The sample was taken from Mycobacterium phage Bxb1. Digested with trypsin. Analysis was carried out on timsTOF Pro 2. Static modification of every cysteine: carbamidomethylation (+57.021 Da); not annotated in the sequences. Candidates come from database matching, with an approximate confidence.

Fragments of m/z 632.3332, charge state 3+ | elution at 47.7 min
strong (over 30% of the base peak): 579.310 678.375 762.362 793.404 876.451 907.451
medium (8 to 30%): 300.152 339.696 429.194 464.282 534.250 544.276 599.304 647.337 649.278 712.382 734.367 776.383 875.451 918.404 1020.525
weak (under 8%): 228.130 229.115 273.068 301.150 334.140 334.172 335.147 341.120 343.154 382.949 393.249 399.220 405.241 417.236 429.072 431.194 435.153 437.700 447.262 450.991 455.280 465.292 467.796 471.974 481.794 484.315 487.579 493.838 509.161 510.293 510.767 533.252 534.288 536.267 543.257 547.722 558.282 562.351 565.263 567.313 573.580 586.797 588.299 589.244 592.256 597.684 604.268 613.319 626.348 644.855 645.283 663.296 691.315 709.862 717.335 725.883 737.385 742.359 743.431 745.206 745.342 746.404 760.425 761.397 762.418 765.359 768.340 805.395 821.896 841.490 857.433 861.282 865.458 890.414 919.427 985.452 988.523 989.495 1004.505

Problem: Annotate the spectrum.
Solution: 393.249: y3 | 464.282: y4 | 579.310: y5 | 678.375: y6 | 339.696: y6++ | 793.404: y7 | 907.451: y8 | 1020.525: y9 | 510.767: y9++ | 567.313: y10++ | 599.304: y16+++ | 229.115: b2 | 300.152: b3 | 429.194: b4 | 592.256: b5 | 649.278: b6 | 762.362: b7 | 875.451: b8 | 988.523: b9 | 447.262: y4-NH3 | 776.383: y7-NH3 | 890.414: y8-NH3 | 857.433: b8-H2O | 734.367: a7 | 334.172: internal-YGL

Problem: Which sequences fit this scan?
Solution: VEAEYGLLINDVN(+0.98)AFVK, probability 99%